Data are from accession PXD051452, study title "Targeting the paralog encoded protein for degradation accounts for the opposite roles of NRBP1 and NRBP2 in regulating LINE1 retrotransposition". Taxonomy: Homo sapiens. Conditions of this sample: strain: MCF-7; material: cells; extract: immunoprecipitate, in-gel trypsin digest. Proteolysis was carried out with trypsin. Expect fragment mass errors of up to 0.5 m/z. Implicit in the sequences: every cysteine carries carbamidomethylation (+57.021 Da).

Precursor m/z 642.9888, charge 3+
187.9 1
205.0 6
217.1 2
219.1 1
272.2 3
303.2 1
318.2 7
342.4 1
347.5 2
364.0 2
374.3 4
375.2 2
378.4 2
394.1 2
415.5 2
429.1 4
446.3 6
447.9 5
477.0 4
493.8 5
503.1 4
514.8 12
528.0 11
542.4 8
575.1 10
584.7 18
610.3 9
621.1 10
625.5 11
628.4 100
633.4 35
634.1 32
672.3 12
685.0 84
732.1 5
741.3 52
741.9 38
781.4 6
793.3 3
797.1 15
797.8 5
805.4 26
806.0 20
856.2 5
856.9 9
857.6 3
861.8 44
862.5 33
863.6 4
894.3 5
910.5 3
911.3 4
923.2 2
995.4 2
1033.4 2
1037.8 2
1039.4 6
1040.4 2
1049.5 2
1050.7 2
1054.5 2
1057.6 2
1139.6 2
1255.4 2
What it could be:
  GM(ox)LQLLSNCPAETAHLR	99%
Mods: oxidation on M2 | Molecular formula: C80H135N25O26S2 | Theoretical neutral mass: 1925.9452 Da | Share of listed intensity explained: 54% | Backbone bonds with an ion: 8 of 16 | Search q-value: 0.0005 | Taxon: Homo sapiens | Precursor neutral mass: 1925.945 Da | Order not shown by the fragments: G1-M2, P10-R17
Assigned peaks:
894.3	y8+
447.9	y8++
1054.5	y9+
528.0	y9++
584.7	y10++
628.4	y11++
685.0	y12++
741.3	y13++
805.4	y14++
861.8	y15++
575.1	y15+++
205.0	b2+
318.2	b3+
446.3	b4+
672.3	b6+
1033.4	b9+
429.1	b4-NH3+